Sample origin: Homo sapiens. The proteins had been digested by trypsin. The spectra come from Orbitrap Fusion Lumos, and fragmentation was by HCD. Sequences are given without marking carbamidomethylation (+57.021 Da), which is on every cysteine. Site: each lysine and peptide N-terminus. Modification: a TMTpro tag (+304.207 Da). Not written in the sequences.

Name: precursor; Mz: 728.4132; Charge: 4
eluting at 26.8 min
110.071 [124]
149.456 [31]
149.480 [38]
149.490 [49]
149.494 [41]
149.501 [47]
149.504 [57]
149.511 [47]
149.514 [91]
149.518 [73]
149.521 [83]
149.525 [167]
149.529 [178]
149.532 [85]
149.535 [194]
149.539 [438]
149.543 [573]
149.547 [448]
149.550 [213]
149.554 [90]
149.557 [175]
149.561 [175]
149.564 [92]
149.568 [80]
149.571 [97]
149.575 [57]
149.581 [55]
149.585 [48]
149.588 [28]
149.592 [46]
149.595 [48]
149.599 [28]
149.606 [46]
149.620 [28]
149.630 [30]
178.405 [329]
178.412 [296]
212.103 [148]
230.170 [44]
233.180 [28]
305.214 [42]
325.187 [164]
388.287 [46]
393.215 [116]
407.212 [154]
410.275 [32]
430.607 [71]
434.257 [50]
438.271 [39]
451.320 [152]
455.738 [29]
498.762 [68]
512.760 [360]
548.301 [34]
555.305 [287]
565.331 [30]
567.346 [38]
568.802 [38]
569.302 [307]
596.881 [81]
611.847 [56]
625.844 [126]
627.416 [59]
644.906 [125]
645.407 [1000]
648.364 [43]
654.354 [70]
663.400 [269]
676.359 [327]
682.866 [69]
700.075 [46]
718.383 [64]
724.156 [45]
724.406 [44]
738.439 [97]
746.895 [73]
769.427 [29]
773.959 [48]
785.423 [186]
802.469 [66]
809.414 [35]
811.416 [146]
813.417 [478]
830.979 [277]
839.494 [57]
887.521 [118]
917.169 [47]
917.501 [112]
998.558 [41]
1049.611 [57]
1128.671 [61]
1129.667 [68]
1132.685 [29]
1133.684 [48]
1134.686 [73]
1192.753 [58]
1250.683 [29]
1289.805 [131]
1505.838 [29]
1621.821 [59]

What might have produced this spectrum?
ENQHPNLLGGAGEPPKPDK
ID confidence: 0.99

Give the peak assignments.
Imm-H = 110.07 | internal PN = 212.10 | cleaved tag = 305.21 | internal PNL = 325.19 | b4++ = 407.21 | y6+++ = 430.61 | b1 = 434.26 | internal PNLL = 438.27 | y1 = 451.32 | b5++ = 455.74 | b6++ = 512.76 | b2 = 548.30 | b7++ = 569.30 | y5++ = 596.88 | b8++ = 625.84 | internal PPK = 627.42 | y6++ = 645.41 | a3 = 648.36 | b9++ = 654.35 | y3 = 663.40 | b3 = 676.36 | b10++ = 682.87 | y15+++ = 700.08 | b11++ = 718.38 | precursor-NH3++++ = 724.16 | precursor-NH3++++ M+1 = 724.41 | y8++ = 738.44 | b12++ = 746.90 | y9++ = 773.96 | a4 = 785.42 | y10++ = 802.47 | b13++ = 811.42 | b4 = 813.42 | y11++ = 830.98 | internal PPKPD = 839.49 | y12++ = 887.52 | y15++ = 1049.61 | y5 = 1192.75 | b8 = 1250.68 | y6 = 1289.81 | b13 = 1621.82